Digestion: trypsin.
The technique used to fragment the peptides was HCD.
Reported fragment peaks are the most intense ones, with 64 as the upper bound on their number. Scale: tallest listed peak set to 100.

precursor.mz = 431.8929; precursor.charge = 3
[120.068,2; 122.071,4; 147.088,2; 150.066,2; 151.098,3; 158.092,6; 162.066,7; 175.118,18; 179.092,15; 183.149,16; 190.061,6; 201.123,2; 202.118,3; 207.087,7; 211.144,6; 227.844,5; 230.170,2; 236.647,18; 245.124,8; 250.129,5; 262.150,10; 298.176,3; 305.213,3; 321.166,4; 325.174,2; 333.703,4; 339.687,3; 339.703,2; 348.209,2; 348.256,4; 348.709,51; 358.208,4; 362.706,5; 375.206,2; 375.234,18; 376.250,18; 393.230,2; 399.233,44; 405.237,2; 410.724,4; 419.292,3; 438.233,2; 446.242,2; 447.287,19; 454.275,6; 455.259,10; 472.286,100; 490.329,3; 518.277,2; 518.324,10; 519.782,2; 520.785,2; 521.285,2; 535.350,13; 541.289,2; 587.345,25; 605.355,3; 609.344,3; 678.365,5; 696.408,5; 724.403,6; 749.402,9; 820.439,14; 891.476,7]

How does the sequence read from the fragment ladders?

Neutral mass 1292.657 Da (precursor m/z 431.8929, 3+).

y series from the C-terminal end, starting value H2O + H+ (19.018):
y1 175.118: +156.100 = R
y2 262.150: +87.032 = S
y3 375.234: +113.084 = L/I
y4 472.286: +97.052 = P
y5 609.344: +137.058 = H
Remainder from the last y ion to MH+: 684.32 = an open gap

b ladder, read from the N-terminal end, beginning with a proton (1.007):
b1 376.250: +375.243 = A with the terminal +304.21
b2 447.287: +71.037 = A
b3 518.324: +71.037 = A

The complement of y 609.344 lies 167.00 from b 518.324: S(+79.97)

The match is the peptide (tmtpro)-AAAS(ph)HPLSR. Its calculated mass is 1292.656 Da. The mass differences alone cannot distinguish L from I.

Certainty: 0.99
Ions assigned: y1 (175.118), y2 (262.150), y3 (375.234), y4 (472.286), y4 2+ (236.647), y5 (609.344), b1 (376.250), b2 (447.287), b3 (518.324), y1-NH3 (158.092), y2-NH3 (245.124), y3-NH3 (358.208), y4-H2O (454.275), y4-NH3 (455.259), y6-H3PO4 (678.365), y6-H3PO4 2+ (339.687), y7-H3PO4 (749.402), y7-H3PO4 2+ (375.206), y8-H3PO4 (820.439), y8-H3PO4 2+ (410.724), b4-H3PO4 (587.345), b5-H3PO4 (724.403), b5-H3PO4 2+ (362.706), a1 (348.256), a2 (419.292), a3 (490.329), prec-H3PO4 3+ (399.233), int(PL-CO) (183.149), int(LS) (201.123), int(PL) (211.144), int(PLS) (298.176), whole tag (305.213)